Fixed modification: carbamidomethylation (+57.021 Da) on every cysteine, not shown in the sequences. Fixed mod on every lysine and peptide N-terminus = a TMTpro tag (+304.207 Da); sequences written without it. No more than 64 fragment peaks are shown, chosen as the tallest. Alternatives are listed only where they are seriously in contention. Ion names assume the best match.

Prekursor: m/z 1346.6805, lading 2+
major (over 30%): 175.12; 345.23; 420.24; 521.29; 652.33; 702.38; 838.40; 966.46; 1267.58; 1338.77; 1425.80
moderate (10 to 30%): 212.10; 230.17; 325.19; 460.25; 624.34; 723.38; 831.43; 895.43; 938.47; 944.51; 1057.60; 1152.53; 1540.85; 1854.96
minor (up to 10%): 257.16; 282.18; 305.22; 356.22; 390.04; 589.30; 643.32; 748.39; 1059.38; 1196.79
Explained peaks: 1425.80 [y13] | 345.23 [y3] | 420.24 [b1] | 838.40 [b5] | 175.12 [y1] | 966.46 [b7] | 702.38 [y6] | 652.33 [b3] | 1338.77 [y12] | 521.29 [b2] | 1267.58 [b9] | 723.38 [b4] | 624.34 [a3] | 460.25 [y4] | 895.43 [b6] | 944.51 [y8] | 1057.60 [y9] | 1152.53 [b8] | 831.43 [y7] | 1540.85 [y14] | 1854.96 [y17] | 589.30 [y5] | 282.18 [PAL internal] | 305.22 [whole tag] | 356.22 [LLE internal] | 257.16 [y2-NH3]
Proposed sequence: DTMADGAWDSPALLLELEDAVR (confidence 99%)
PTMs: only the fixed ones; Mass error: +2.9 ppm; Explained intensity: 89%; Cleavages seen: 18 of 21; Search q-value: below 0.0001; Protein: Neuronal pentraxin receptor (Nptxr, Q99J85); Location: 172-193; Protein's organism: Mus musculus; Residues the ladder does not order: P11-L13, A20-V21

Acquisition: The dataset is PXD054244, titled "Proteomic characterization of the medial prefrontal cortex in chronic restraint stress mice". Sampled organism(s): Mus musculus. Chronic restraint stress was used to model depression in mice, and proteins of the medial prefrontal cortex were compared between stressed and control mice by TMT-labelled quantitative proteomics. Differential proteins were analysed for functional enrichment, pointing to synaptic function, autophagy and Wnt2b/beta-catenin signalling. Conditions of this sample: material: medial prefrontal cortex. The protease used was trypsin. MS used: Orbitrap Fusion Lumos.